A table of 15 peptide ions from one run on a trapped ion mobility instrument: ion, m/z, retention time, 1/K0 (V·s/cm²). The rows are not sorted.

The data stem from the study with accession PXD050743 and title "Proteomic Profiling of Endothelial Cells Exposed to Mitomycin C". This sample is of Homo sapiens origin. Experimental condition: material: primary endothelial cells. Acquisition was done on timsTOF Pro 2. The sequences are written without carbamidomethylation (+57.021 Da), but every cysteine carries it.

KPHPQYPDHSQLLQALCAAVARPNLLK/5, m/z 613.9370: 48.6 min, 1/K0 0.959
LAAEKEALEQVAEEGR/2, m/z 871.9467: 23.3 min, 1/K0 1.104
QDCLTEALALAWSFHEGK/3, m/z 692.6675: 59.1 min, 1/K0 0.979
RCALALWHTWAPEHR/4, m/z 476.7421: 29.1 min, 1/K0 0.762
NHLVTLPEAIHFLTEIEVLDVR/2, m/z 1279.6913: 62.5 min, 1/K0 1.470
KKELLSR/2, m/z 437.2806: 5.5 min, 1/K0 0.809
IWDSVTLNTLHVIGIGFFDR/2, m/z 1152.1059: 61.9 min, 1/K0 1.360
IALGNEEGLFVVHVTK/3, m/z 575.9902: 43.7 min, 1/K0 0.897
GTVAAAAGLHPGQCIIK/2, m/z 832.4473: 24.2 min, 1/K0 1.153
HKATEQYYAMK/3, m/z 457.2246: 8.2 min, 1/K0 0.818
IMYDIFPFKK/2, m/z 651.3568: 45.0 min, 1/K0 0.970
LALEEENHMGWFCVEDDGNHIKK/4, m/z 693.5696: 34.9 min, 1/K0 0.961
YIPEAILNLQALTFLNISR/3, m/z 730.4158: 63.5 min, 1/K0 0.995
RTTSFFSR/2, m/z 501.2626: 13.3 min, 1/K0 0.858
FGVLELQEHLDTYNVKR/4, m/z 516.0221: 38.7 min, 1/K0 0.817